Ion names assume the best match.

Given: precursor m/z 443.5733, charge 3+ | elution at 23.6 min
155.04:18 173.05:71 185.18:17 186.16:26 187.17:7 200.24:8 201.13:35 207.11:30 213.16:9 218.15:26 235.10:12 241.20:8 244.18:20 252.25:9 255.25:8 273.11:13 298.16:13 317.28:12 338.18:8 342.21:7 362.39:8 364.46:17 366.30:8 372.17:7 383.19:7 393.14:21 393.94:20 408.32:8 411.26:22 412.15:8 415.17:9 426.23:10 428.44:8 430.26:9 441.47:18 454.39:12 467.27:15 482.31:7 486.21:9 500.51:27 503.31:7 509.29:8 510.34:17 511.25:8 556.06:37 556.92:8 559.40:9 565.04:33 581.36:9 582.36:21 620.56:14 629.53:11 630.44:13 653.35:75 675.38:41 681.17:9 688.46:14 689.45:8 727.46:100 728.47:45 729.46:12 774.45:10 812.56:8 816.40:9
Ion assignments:
218.15 y2
317.28 y3
430.26 y4
559.40 y5
630.44 y6
727.46 y7
364.46 y7 2+
428.44 y8 2+
500.51 y10 2+
565.04 y11 2+
629.53 y12 2+
201.13 b2
200.24 y2-H2O
173.05 a2
556.06 b11 2+ or y11-H2O 2+
728.47 y7 isotope
Match: AEESGKPAEIVAK
Match probability: 99%
Error: -0.2 ppm | Share of listed intensity explained: 41% | Bonds covered: 10 of 12 | Measured neutral mass: 1327.698 Da

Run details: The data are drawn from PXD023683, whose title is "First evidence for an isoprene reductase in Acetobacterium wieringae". An anaerobic enrichment culture dominated by Acetobacterium wieringae (with a minor Comamonas sp.) was grown on H2/bicarbonate with or without isoprene to find proteins involved in isoprene reduction to methylbutene. Label-free comparative metaproteomics of replicate cultures from both conditions was combined with metagenome-assembled genomes. Sample conditions: organism: enrichment culture (Acetobacterium wieringae and Comamonas sp.); material: cells; medium: H2/bicarbonate minimal medium; treatment: no isoprene; time: 10 days. Proteins were subjected to digestion with trypsin. Spectra were recorded on Orbitrap Fusion Lumos using HCD fragmentation. The fragment scans are low resolution (about ±0.5 m/z).